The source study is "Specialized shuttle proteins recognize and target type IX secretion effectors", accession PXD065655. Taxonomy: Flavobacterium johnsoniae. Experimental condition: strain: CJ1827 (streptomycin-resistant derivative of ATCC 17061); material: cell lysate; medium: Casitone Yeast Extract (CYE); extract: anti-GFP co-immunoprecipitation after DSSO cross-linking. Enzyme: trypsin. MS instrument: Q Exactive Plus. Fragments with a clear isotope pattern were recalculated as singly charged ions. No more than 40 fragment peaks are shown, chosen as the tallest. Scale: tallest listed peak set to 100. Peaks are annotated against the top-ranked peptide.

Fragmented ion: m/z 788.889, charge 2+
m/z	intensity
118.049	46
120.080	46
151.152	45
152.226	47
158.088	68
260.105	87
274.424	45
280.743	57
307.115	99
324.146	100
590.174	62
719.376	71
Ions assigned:
260.105,b2
719.376,y6
Peptide: MQIDLQEPM[Oxidation]NITK
Match confidence: uncertain